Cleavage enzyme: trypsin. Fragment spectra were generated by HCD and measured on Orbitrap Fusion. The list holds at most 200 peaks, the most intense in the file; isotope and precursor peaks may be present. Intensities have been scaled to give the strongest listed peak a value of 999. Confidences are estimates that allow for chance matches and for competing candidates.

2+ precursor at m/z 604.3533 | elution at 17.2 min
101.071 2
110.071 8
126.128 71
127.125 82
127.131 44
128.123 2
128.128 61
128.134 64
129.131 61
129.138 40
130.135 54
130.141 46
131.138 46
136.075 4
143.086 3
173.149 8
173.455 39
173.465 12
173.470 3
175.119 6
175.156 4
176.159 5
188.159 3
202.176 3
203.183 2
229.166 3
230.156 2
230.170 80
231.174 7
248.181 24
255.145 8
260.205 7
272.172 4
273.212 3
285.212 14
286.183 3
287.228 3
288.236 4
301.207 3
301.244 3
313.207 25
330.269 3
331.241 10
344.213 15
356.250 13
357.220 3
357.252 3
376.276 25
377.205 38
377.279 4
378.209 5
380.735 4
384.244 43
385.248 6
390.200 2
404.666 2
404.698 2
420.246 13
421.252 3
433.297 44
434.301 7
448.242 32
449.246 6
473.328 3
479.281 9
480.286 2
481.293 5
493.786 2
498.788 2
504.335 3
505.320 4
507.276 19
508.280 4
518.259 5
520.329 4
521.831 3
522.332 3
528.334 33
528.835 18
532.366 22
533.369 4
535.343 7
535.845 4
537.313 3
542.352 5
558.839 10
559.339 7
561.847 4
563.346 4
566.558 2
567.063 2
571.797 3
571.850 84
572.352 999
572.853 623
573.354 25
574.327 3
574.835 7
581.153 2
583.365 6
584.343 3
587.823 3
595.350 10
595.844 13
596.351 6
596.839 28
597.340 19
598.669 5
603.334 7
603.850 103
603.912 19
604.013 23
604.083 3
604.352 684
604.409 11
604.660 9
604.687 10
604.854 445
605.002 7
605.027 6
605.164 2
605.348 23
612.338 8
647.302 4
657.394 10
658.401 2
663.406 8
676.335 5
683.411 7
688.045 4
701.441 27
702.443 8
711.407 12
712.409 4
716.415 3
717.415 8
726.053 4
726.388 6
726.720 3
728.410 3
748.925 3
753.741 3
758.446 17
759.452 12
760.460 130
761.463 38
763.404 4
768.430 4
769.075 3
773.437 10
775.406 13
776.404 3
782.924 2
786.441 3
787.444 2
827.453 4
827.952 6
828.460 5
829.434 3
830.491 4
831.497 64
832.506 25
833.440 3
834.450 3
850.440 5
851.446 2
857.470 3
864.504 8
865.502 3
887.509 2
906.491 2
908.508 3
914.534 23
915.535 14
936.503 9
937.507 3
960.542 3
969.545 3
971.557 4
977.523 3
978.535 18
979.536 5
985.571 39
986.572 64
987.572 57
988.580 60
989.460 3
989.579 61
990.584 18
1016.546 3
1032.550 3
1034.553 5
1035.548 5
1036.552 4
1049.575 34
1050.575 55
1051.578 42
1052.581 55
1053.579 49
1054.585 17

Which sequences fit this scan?
(+229.16)-M(+15.99)APMVGK(+229.16)
Match confidence: secure, 99%

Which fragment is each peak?
reporter	126.128
reporter	127.125
reporter	127.131
reporter	128.123
reporter	128.128
reporter	128.134
reporter	129.131
reporter	129.138
reporter	130.135
reporter	130.141
reporter	131.138
intact tag	230.170
intact tag isotope	231.174
y1	376.276
b1	377.205
y1 isotope	377.279
b1 isotope	378.209
y5++	380.735
b2-CH4SO	384.244
b2-CH4SO isotope	385.248
a2	420.246
a2 isotope	421.252
y2	433.297
y2 isotope	434.301
b2	448.242
b2 isotope	449.246
y3	532.366
y3 isotope	533.369
parent-CH4SO++	572.352
parent-CH4SO++ isotope	572.853
parent-CH4SO++ 2nd isotope	573.354
parent-H2O++	595.350
parent++	604.352
b4-CH4SO	612.338
y4	663.406
b4	676.335
b5-CH4SO	711.407
b5-CH4SO isotope	712.409
y5	760.460
y5 isotope	761.463
b6-CH4SO	768.430
b5	775.406
b5 isotope	776.404
y6	831.497
y6 isotope	832.506